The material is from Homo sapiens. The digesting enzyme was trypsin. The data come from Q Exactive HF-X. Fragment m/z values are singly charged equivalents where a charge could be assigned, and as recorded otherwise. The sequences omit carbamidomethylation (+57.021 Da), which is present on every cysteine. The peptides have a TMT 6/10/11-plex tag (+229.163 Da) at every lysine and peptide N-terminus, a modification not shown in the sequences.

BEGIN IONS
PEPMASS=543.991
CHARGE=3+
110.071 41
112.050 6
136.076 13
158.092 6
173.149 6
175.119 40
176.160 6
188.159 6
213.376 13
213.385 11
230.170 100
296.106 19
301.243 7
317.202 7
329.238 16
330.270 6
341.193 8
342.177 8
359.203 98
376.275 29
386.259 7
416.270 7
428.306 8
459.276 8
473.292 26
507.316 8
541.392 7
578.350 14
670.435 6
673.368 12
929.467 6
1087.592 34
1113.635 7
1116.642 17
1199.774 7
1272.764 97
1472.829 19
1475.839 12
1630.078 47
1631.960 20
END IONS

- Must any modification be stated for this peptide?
  No modifications to list.

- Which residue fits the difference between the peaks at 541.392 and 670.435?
  The spacing of 129.043 matches glutamate (E), whose residue mass is 129.043.

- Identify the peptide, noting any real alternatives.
  VVLEEKDPSR
Certainty: very strong

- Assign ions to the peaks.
  y(1)-NH3 158.092; y(1) 175.119; intact tag 230.170; a(1) 301.243; b(1) 329.238; y(3)-H2O 341.193; y(3)-NH3 342.177; y(3) 359.203; b(2) 428.306; b(3) 541.392; b(4) 670.435